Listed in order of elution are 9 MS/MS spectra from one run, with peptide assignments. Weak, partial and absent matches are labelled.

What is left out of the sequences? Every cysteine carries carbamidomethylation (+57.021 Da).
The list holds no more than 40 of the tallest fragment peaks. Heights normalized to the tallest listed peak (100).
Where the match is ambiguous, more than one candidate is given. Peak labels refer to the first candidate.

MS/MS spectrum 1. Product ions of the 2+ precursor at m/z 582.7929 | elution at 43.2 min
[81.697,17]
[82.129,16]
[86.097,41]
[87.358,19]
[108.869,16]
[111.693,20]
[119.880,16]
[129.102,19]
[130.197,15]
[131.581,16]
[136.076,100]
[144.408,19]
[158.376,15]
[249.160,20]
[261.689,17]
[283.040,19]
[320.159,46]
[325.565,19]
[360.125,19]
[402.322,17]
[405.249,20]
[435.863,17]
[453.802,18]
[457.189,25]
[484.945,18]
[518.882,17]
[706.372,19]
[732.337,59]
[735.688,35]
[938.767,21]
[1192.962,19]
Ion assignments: 732.337 [y6], 320.159 [b3], 129.102 [a2], 86.097 [imm(L/I)], 136.076 [imm(Y)]
Candidates, best first:
1) VGYIPTEEEK: 0.60

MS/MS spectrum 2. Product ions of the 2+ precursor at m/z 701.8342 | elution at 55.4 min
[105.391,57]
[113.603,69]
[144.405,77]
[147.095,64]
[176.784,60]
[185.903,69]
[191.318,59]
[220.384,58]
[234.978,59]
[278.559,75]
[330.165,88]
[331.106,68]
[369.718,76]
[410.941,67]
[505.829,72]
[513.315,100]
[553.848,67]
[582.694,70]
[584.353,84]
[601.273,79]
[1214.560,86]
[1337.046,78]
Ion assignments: 513.315 [y5], 584.353 [y6], 330.165 [b3]
Candidates, best first:
1) LTDMQDDAPAIGR: 0.90
Modifications: none
Theoretical neutral mass: 1401.6558 Da
Mass error: -1.4 ppm
Share of listed intensity explained: 17%

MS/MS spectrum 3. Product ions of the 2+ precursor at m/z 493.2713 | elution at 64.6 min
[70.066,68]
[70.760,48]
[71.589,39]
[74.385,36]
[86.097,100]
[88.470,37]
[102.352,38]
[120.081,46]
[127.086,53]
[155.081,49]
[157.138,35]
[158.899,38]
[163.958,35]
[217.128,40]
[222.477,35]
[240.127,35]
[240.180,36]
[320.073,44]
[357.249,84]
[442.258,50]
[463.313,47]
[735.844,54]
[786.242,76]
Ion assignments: 357.249 [y3], 155.081 [b2], 127.086 [a2], 70.066 [imm(P)], 86.097 [imm(L/I)], 120.081 [imm(F)]
Candidates, best first:
1) GPTFPEPLK: 0.90
Modifications: none
Theoretical neutral mass: 984.5280 Da
Mass error: +0.0 ppm
Share of listed intensity explained: 36%

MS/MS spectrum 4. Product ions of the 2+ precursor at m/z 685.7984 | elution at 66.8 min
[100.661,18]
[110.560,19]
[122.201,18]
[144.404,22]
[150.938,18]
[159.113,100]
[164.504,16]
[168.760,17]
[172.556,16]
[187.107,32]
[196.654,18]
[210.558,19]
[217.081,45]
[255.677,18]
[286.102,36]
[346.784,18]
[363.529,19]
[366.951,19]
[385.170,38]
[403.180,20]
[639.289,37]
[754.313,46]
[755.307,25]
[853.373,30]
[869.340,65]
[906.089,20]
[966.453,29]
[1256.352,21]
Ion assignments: 639.289 [y5], 754.313 [y6], 869.340 [y7], 187.107 [b2], 403.180 [b4], 385.170 [b4-H2O], 159.113 [a2], 217.081 [internal-DT]
Candidates, best first:
1) SVDTVDDGFMER: 0.90
Modifications: none
Theoretical neutral mass: 1369.5820 Da
Mass error: +0.2 ppm
Share of listed intensity explained: 48%

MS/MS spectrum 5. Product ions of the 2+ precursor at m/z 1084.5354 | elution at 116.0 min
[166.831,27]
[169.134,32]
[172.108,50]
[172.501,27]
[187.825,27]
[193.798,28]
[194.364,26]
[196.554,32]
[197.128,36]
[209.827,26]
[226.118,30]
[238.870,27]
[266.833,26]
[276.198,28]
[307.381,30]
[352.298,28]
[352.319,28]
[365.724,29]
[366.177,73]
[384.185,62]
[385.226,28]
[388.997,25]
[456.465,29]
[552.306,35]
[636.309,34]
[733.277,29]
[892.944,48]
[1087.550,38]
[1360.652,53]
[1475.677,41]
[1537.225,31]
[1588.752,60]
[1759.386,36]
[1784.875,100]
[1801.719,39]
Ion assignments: 1087.550 [y10], 1360.652 [y13], 1475.677 [y14], 1588.752 [y15], 1784.875 [y17], 892.944 [y17²⁺], 384.185 [b5], 366.177 [b5-H2O], 226.118 [internal-PGA]
Candidates, best first:
1) TGPGAPVLDSADAAAQFIDSHK: 0.60

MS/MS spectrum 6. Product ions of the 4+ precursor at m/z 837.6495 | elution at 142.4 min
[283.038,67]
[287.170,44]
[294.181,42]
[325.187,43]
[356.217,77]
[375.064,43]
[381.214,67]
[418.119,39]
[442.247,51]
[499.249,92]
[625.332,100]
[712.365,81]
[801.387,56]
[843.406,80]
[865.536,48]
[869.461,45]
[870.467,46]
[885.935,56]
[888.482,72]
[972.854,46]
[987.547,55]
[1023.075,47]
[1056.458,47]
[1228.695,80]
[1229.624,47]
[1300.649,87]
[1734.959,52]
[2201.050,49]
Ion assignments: 294.181 [y2], 381.214 [y3], 625.332 [y5], 712.365 [y6], 843.406 [y7], 287.170 [b3], 499.249 [b5]
Candidates, best first:
1) TGKPDPGEVFRDPPFQFNTM(ox)NLMSPFSFK: 0.90
Modifications: oxidation on M20
Theoretical neutral mass: 3346.5791 Da
Mass error: -3.0 ppm
Share of listed intensity explained: 31%

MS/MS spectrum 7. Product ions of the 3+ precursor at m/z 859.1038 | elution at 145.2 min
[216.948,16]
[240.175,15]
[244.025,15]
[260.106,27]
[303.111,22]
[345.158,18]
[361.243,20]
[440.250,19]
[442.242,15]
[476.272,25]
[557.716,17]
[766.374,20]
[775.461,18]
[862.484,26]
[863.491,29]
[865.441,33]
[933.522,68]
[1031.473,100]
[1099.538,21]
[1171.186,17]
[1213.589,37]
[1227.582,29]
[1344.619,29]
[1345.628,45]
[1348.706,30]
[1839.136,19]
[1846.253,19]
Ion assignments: 361.243 [y3], 476.272 [y4], 775.461 [y7], 862.484 [y8], 933.522 [y9], 1348.706 [y13], 1031.473 [b10], 1227.582 [b12], 303.111 [internal-ACA], 345.158 [internal-CAI]
Candidates, best first:
1) GVHFNTFGGNPVACAIASSVLDTIK: 0.90
Modifications: only the fixed ones
Theoretical neutral mass: 2574.2901 Da
Mass error: -0.2 ppm
Share of listed intensity explained: 48%
Probable second peptide in the scan: AMGIMNSFVSDIFER/2 at m/z 858.91, with 260.106 [b3], 766.374 [y6], 865.441 [y7], 1099.538 [y9], 1344.619 [y11]

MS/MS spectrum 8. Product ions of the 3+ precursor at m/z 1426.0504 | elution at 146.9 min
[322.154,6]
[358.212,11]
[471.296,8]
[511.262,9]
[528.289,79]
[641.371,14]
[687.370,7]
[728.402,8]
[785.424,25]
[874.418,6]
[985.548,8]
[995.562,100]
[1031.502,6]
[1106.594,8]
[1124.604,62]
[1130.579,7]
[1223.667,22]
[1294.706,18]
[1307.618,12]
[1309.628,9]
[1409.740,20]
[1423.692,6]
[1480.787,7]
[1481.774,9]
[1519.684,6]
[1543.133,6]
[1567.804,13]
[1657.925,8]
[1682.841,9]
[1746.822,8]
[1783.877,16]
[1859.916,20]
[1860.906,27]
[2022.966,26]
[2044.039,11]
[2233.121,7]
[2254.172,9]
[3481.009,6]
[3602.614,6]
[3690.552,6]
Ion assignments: 528.289 [y5], 641.371 [y6], 728.402 [y7], 785.424 [y8], 995.562 [y10], 1124.604 [y11], 1223.667 [y12], 1294.706 [y13], 1409.740 [y14], 1480.787 [y15], 1567.804 [y16], 1682.841 [y17], 1783.877 [y18], 2044.039 [y20], 2254.172 [y22], 1307.618 [b10], 1519.684 [b12], 1746.822 [b14], 1859.916 [b15], 2022.966 [b16], 2233.121 [b18], 511.262 [y5-NH3], 1106.594 [y11-H2O], 322.154 [a2], 358.212 [internal-PIF], 471.296 [internal-PIFI], 687.370 [internal-PIFITD], 1860.906 [b15 13C]
Candidates, best first:
1) YWQTCIADLRPDNLIYPIFITDSADAVEPIGSLPGQAR: 0.99
Modifications: only the fixed ones
Theoretical neutral mass: 4275.1310 Da
Mass error: -0.4 ppm
Share of listed intensity explained: 87%

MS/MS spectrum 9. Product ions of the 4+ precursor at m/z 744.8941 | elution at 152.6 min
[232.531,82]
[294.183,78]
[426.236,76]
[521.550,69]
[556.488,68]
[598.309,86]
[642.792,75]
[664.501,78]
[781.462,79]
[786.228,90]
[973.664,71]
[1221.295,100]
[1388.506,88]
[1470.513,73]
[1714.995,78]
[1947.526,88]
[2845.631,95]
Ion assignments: 294.183 [y2], 781.462 [y7], 426.236 [b5], 598.309 [b7]
Candidates, best first:
1) TGPAVATLAGVSEAESLIADNEVAVIGFFK: 0.60

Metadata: Organism: Sparus aurata. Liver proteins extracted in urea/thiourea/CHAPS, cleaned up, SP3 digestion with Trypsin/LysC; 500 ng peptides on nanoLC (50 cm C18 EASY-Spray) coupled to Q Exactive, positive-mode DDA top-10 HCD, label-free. Proteins were subjected to digestion with trypsin. Spectra from Q Exactive.